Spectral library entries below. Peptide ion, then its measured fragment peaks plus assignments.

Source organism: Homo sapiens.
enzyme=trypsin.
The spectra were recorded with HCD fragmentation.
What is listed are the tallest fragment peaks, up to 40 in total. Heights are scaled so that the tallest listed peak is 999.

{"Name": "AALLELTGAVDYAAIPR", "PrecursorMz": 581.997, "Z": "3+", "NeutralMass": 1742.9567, "mz": [315.04,456.29,527.33,805.42,136.08,284.01,690.40,272.17,446.93,344.92,471.99,443.01,256.17,496.99,385.26,255.15,297.03,364.94,904.49,251.10,506.95,256.00,274.01,1033.55,243.13,521.00,175.12,464.94,382.98,840.48,463.97,321.96,215.14,145.03,1032.54,498.29,143.08,389.99,134.99,255.02], "ab": [999,853,791,545,542,512,461,459,394,384,378,281,241,240,236,232,232,213,163,155,151,135,124,114,114,112,111,110,109,107,93,93,92,92,91,90,87,58,54,52], "ann": ["","y4","y5","y7","imm. Y","","y6","y2","","","","","b3","","y3","y2-NH3","","","y8","","","","","y10 iso1","internal LE","","y1","","","b9","","","internal LT","","y10","b5","b2","","",""]}
P(correct): 99%